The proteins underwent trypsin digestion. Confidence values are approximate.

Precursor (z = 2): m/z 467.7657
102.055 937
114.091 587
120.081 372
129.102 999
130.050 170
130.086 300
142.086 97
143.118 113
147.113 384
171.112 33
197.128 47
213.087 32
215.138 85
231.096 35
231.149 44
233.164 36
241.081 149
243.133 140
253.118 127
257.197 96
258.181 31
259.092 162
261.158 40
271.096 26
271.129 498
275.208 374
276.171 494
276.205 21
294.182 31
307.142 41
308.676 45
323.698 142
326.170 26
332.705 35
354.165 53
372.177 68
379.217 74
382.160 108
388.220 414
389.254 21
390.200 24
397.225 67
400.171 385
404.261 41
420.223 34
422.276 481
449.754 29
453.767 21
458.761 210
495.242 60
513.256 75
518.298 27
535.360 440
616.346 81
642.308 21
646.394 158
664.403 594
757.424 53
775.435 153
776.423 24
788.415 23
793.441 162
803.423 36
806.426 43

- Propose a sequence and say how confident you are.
  (fo)-IEEIFKK
Confidence: 85%
Other possibilities: none found

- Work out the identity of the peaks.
  129.102 y1-H2O, 102.055 imm(E), 664.403 y5, 114.091 a1, 271.129 b2, 276.171 internal FK, 422.276 y3, 535.360 y4, 388.220 y6-H2O++, 400.171 b3, 147.113 y1, 275.208 y2, 120.081 imm(F), 130.086 y1-NH3, 458.761 p-H2O++, 259.092 internal EE, 793.441 y6, 646.394 y5-H2O, 775.435 y6-H2O, 241.081 internal EE-H2O, 323.698 y5-H2O++, 243.133 a2, 253.118 b2-H2O, 382.160 b3-H2O, 142.086 b1, 257.197 y2-H2O, 513.256 b4, 372.177 a3, 397.225 y6++, 495.242 b4-H2O, 261.158 internal IF, 233.164 internal IF-CO, 332.705 y5++, 231.096 internal EE-CO, 258.181 y2-NH3, 518.298 internal EIFK, 776.423 y6-NH3, 390.200 internal EIF, 788.415 b6, 642.308 b5-H2O, 389.254 internal IFK

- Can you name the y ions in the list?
  y1, y2, y3, y4, y5 and y6.

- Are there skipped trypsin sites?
  The sequence shows 1: after K6.